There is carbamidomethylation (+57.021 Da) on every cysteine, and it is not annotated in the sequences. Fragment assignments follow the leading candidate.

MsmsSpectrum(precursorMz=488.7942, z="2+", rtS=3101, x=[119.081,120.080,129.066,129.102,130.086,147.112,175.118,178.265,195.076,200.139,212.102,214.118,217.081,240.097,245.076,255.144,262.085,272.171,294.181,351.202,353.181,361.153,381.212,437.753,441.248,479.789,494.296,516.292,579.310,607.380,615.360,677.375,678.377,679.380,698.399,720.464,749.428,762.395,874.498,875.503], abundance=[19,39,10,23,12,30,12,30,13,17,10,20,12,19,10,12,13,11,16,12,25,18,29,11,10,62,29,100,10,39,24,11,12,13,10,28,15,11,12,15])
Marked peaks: 147.112 (y1 +K), 294.181 (y2 +F), 381.212 (y3 +S), 494.296 (y4 +L), 607.380 (y5 +L), 720.464 (y6 +I), 129.102 (y1-18), 130.086 (y1-17), 240.097 (b2-17), 353.181 (b3-17), 479.789 (parent-18^2), 120.080 (F immonium)
Best match: QQILLSFK
Certainty: high
Next best: none in contention
Mods: none
Elemental formula: C46H77N11O12
Theoretical neutral mass: 975.5753 Da
Precursor error: -1.5 ppm
Share of listed intensity explained: 42%
Cleavages seen: 6 of 7

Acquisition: Putamen and entorhinal cortex patches lysed in RIPA; 5 µg protein short SDS-PAGE, in-gel trypsin digestion, peptide extraction; label-free LC-MS/MS on Orbitrap Fusion Lumos. Conditions of this sample: organism: Papio (baboon). Enzyme: trypsin. The instrument was Orbitrap Fusion Lumos, and the fragmentation method was HCD.